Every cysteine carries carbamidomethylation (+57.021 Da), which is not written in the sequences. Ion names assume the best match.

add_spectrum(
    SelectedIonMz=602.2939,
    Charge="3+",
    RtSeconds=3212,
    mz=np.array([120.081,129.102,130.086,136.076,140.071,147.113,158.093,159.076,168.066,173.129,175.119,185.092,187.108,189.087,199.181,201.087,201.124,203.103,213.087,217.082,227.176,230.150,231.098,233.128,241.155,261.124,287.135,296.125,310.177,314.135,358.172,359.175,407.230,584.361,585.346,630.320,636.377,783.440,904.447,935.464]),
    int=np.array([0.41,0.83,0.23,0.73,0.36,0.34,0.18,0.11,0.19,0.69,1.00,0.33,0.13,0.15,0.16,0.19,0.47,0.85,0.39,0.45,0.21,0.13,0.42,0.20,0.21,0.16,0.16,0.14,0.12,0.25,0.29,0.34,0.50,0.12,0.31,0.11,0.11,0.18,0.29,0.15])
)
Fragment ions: a2 at 203.103; y1-H2O at 129.102; immonium Y at 136.076; y3 at 407.230; b2 at 231.098; immonium F at 120.081; b2-H2O at 213.087; y1 at 147.113; b3-H2O at 314.135; y1-NH3 at 130.086; y6 at 783.440; y2 at 310.177; y10++ at 630.320; y5 at 636.377
Peptide: TETDVPDTYFTKPYK 99%
Modified residues: none; Formula: C83H121N17O28; Calculated monoisotopic mass: 1803.8567 Da; Explained intensity: 44%; Backbone bonds with an ion: 7 of 14; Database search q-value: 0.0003; Observed mass: 1803.860 Da

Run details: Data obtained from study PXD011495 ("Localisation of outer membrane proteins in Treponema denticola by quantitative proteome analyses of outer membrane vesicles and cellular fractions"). Material from Treponema denticola ATCC 35405 was analysed. Sample conditions: strain: ATCC 35405. Enzyme: trypsin. The fragmentation method was HCD, and the measurements were made on Q Exactive.